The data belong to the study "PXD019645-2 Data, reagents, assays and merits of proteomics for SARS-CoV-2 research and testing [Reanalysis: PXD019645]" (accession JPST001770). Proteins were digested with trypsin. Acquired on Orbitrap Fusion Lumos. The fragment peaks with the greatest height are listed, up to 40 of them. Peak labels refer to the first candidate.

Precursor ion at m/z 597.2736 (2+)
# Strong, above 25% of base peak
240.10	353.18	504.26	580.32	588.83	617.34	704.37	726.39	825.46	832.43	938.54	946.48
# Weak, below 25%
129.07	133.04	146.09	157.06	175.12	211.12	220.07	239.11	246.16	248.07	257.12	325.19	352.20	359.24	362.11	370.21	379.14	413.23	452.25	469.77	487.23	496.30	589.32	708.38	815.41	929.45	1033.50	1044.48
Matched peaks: 175.12 = y1, 504.26 = y4, 617.34 = y5, 704.37 = y6, 832.43 = y7, 946.48 = y8, 1033.50 = y9, 248.07 = b2, 362.11 = b3, 487.23 = y4-NH3, 815.41 = y7-NH3, 929.45 = y8-NH3, 133.04 = a1, 220.07 = a2
Candidate: C(+57.02)SNQSLPMTR
Confidence: very high
Mods: carbamidomethylation on C1
Chemical formula: C46H80N16O17S2
Calculated mass: 1192.5329 Da
Backbone bonds with an ion: 7 of 9
Order not shown by the fragments: P7-T9